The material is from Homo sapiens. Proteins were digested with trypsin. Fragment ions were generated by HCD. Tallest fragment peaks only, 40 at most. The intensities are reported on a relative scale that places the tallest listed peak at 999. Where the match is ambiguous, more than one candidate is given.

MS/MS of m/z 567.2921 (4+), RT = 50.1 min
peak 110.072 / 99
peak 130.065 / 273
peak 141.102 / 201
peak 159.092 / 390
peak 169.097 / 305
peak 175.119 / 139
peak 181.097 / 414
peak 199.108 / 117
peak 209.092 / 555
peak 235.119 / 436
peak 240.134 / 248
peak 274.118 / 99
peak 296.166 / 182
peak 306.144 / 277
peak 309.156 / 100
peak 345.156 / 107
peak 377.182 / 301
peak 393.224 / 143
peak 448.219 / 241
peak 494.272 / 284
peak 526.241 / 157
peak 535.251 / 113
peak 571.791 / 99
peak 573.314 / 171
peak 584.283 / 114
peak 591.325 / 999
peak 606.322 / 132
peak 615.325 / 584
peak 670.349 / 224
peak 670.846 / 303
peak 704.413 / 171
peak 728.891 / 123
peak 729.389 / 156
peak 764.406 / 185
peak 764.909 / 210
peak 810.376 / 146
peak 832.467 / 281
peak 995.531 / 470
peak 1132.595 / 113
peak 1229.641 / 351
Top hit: EPPAASWAVQPHYQLPTAFR (0.99)
Mods: none | Formula: C106H152N28O28 | Species: Homo sapiens | Precursor neutral mass: 2265.139 Da | Order not shown by the fragments: E1-W7, V9-Q10, A18-F19
Matched peaks:
- Imm-H, 110.072
- PA-CO internal, 141.102
- Imm-W, 159.092
- PA internal, 169.097
- y1, 175.119
- a2, 199.108
- b2-H2O, 209.092
- PH internal, 235.119
- PAA internal, 240.134
- SW internal, 274.118
- y5++, 296.166
- b3-H2O, 306.144
- ASW internal, 345.156
- b4-H2O, 377.182
- y3, 393.224
- b5-H2O, 448.219
- y4, 494.272
- QPHY internal, 526.241
- b6-H2O, 535.251
- y5-H2O, 573.314
- PAASWA internal, 584.283
- y5, 591.325
- y10-H2O++, 606.322
- y10++, 615.325
- y11-H2O++, 670.349
- y11-NH3++, 670.846
- y6, 704.413
- y12++, 728.891
- y12++ M+1, 729.389
- y13++, 764.406
- y13++ M+1, 764.909
- b8, 810.376
- y7, 832.467
- y8, 995.531
- y9, 1132.595
- y10, 1229.641